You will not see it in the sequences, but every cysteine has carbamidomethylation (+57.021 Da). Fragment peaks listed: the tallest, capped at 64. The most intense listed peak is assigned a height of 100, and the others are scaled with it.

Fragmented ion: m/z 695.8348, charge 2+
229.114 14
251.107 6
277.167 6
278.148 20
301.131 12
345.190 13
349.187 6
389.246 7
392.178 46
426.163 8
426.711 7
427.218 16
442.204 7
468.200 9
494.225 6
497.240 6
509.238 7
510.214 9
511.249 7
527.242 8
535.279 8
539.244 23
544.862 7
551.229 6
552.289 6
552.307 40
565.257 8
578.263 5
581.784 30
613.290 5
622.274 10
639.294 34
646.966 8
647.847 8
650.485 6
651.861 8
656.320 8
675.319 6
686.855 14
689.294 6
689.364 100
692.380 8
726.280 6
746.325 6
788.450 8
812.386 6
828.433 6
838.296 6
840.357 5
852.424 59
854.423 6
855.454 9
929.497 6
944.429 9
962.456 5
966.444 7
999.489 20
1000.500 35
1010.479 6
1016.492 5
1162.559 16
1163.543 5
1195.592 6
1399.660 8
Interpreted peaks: [(389.246, "y3 +LTR"), (552.307, "y4 +Y"), (689.364, "y5 +H"), (345.190, "y5^2"), (852.424, "y6 +Y"), (426.711, "y6^2"), (999.489, "y7 +F"), (1162.559, "y8 +Y"), (581.784, "y8^2"), (639.294, "y9^2 +D"), (229.114, "b2 +LD"), (392.178, "b3 +Y"), (539.244, "b4 +F"), (535.279, "y4-NH3"), (511.249, "a4"), (426.163, "internal-DYF")]
Proposed sequence: LDYFYHYLTR (secure)
Monoisotopic mass: 1389.6717 Da
Backbone bonds with an ion: 7 of 9
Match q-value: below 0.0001
Precursor neutral mass: 1389.655 Da

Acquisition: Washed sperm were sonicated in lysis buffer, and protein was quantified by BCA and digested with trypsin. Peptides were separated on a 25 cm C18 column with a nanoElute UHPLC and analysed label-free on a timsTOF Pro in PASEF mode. Sample details: organism: Macaca fascicularis; material: sperm. The sample was digested using trypsin. Instrument used: timsTOF Pro.